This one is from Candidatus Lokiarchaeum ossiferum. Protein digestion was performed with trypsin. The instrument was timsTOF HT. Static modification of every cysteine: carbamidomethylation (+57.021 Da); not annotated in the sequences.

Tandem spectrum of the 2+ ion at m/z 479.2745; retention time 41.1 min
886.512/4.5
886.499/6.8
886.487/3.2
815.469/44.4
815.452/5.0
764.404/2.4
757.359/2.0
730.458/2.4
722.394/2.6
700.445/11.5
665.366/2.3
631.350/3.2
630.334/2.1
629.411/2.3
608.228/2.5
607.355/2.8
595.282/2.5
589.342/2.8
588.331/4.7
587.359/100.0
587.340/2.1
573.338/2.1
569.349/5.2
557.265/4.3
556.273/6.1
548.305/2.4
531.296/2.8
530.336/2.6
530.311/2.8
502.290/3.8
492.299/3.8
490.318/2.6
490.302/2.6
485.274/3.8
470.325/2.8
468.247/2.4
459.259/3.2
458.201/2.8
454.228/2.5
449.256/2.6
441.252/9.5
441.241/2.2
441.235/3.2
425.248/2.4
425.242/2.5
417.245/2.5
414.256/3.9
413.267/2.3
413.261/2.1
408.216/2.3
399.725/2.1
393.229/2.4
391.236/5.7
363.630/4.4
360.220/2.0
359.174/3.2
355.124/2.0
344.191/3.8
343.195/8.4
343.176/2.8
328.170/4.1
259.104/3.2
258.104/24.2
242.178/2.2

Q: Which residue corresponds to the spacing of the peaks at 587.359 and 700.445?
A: The gap equals 113.086 and corresponds to leucine or isoleucine (L/I), which has a residue mass of 113.084.

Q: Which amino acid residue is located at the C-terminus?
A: Lysine, written K.

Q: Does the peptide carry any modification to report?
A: The answer is no.

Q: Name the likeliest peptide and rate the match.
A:
  AADIPVMLK 0.99

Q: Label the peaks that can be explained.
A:
m/z 587.359: y5
m/z 815.469: y7
m/z 258.104: b3
m/z 700.445: y6
m/z 441.252: internal-IPVM
m/z 391.236: y3
m/z 886.512: y8
m/z 328.170: internal-PVM
m/z 490.302: y4
m/z 425.242: internal-DIPV
m/z 468.247: b5
m/z 399.725: y7-NH3^2+

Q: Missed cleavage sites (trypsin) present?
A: Missed sites: 0.

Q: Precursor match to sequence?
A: The m/z should be 479.2755 in theory, so the error is -2.1 ppm.

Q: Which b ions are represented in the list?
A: b3 and b5.